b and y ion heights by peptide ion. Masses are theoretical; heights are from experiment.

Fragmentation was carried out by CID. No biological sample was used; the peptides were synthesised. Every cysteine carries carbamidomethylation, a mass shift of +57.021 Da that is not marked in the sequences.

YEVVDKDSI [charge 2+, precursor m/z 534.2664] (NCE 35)
219.134/3 = y2
293.113/79 = b2
334.161/1 = y3
338.679/1 = y6++
367.690/1 = b6++
388.213/2 = y7++
392.182/33 = b3
425.203/1 = b7++
452.735/1 = y8++
462.256/4 = y4
468.719/8 = b8++
491.250/12 = b4
577.283/30 = y5
606.277/4 = b5
676.351/53 = y6
734.372/2 = b6
775.420/100 = y7
849.399/7 = b7
904.462/2 = y8
936.431/12 = b8

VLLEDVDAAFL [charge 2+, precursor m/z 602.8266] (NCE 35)
213.160/3 = b2
279.170/34 = y2
326.244/3 = b3
350.207/3 = y3
421.245/9 = y4
455.286/9 = b4
536.271/67 = y5
570.313/17 = b5
635.340/4 = y6
669.382/45 = b6
750.367/3 = y7
784.409/10 = b7
855.446/11 = b8
879.409/2 = y8
926.483/100 = b9
992.494/3 = y9
1073.551/49 = b10

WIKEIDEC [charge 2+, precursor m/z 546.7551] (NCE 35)
179.048/20 = y1
279.158/1 = b4++
300.171/20 = b2
308.091/9 = y2
393.213/1 = b6++
397.173/1 = y6++
423.118/23 = y3
428.266/4 = b3
457.735/3 = b7++
536.202/3 = y4
557.308/4 = b4
665.245/11 = y5
670.392/27 = b5
785.419/21 = b6
793.340/100 = y6
906.424/8 = y7
914.462/44 = b7

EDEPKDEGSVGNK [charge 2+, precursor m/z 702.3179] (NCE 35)
245.077/3 = b2
261.156/4 = y2
318.177/16 = y3
374.119/6 = b3
417.246/5 = y4
467.235/5 = y9++
471.172/2 = b4
504.278/3 = y5
515.762/100 = y10++
561.299/25 = y6
572.244/53 = b11++
580.283/17 = y11++
599.267/2 = b5
629.265/6 = b12++
637.797/39 = y12++
690.342/28 = y7
714.294/14 = b6
805.369/37 = y8
843.337/10 = b7
900.358/2 = b8
933.464/7 = y9
987.390/3 = b9
1030.516/77 = y10
1086.459/6 = b10
1143.480/7 = b11
1159.559/1 = y11
1257.523/9 = b12
1274.586/1 = y12

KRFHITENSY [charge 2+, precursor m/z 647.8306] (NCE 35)
182.081/1 = y1
269.113/7 = y2
285.203/12 = b2
341.711/2 = b5++
383.156/13 = y3
392.235/4 = b6++
432.198/16 = y7++
432.272/16 = b3
456.756/14 = b7++
512.199/5 = y4
513.778/57 = b8++
557.294/100 = b9++
569.331/34 = b4
583.783/6 = y9++
613.246/18 = y5
682.415/91 = b5
726.330/7 = y6
783.462/14 = b6
863.389/7 = y7
912.505/41 = b7
1010.458/12 = y8
1026.548/7 = b8
1113.580/1 = b9
1166.559/6 = y9

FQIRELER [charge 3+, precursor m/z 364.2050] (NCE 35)
152.584/1 = y2++
175.119/4 = y1
209.126/1 = y3++
273.163/1 = b4++
273.648/1 = y4++
276.134/15 = b2
304.162/2 = y2
337.685/1 = b5++
351.698/6 = y5++
389.218/1 = b3
394.227/1 = b6++
408.240/100 = y6++
417.246/1 = y3
472.270/31 = y7++
545.319/1 = b4
546.288/1 = y4
674.362/1 = b5
787.446/1 = b6
815.473/1 = y6

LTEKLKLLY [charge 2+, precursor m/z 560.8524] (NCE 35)
182.081/18 = y1
215.139/23 = b2
295.165/28 = y2
325.218/1 = y5++
344.182/6 = b3
357.231/1 = b6++
389.265/2 = y6++
408.249/5 = y3
413.773/17 = b7++
453.787/18 = y7++
470.315/100 = b8++
472.277/12 = b4
504.310/53 = y8++
536.344/20 = y4
585.361/22 = b5
649.428/38 = y5
713.456/31 = b6
777.523/29 = y6
826.540/86 = b7
906.566/46 = y7
939.624/45 = b8
1007.614/7 = y8

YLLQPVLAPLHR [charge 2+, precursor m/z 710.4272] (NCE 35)
277.155/14 = b2
312.178/1 = y2
390.239/8 = b3
425.262/1 = y3
451.782/8 = y8++
515.811/3 = y9++
518.297/14 = b4
522.315/21 = y4
572.353/9 = y10++
593.352/13 = y5
615.350/1 = b5
623.371/1 = b11++
628.896/1 = y11++
706.436/2 = y6
714.419/1 = b6
805.504/3 = y7
827.503/6 = b7
898.540/8 = b8
902.557/100 = y8
995.592/1 = b9
1030.616/5 = y9
1108.677/1 = b10
1143.700/2 = y10
1245.735/2 = b11